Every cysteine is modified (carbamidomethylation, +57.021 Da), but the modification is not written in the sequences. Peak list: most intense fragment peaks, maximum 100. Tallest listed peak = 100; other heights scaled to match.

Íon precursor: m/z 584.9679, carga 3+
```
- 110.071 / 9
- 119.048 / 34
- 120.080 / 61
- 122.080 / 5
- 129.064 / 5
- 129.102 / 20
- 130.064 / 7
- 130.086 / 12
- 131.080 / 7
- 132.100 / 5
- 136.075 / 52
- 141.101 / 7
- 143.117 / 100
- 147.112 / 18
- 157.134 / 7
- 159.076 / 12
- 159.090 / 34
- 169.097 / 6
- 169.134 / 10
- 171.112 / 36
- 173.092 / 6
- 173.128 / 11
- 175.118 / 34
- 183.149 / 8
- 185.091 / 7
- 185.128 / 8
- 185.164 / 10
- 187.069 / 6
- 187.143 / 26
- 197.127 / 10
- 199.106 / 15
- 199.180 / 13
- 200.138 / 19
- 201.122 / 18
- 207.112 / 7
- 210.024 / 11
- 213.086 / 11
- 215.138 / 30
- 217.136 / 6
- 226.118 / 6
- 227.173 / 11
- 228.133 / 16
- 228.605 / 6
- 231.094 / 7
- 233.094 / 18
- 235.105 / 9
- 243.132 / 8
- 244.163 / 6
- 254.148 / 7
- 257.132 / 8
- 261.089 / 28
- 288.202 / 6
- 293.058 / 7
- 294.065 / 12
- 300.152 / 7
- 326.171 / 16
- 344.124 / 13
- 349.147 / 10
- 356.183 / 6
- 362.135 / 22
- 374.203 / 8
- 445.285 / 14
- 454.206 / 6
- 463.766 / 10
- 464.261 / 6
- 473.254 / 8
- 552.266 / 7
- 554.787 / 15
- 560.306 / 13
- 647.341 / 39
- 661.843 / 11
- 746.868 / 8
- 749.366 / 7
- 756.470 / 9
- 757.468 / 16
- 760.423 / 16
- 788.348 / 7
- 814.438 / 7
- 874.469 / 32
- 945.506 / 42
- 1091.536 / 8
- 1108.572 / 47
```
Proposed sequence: GIMETIYANISDAAKR
Reliability: near certain
Alternatives: -
PTMs: none
Calculated mass: 1751.8876 Da
Mass error: -3.3 ppm
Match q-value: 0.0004
Measured neutral mass: 1751.882 Da
Residues whose order the peaks leave open: G1-I2, M3-I6, A13-K15
Fragment annotation:
* 143.117 = a2
* 136.075 = imm(Y)
* 1108.572 = y10
* 945.506 = y9
* 647.341 = y6
* 171.112 = b2
* 175.118 = y1
* 874.469 = y8
* 362.135 = int MET
* 760.423 = y7
* 554.787 = y10²⁺
* 445.285 = y4
* 344.124 = int MET-H2O
* 560.306 = y5
* 349.147 = int YAN
* 1091.536 = y10-NH3
* 473.254 = y9²⁺

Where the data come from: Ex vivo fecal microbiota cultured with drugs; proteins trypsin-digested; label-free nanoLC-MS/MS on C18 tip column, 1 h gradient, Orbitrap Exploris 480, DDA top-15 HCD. Experimental condition: organism: human gut metagenome; material: feces (ex vivo cultured gut microbiota). Proteolytic enzyme: trypsin. Run on Orbitrap Exploris 480, fragmented with HCD.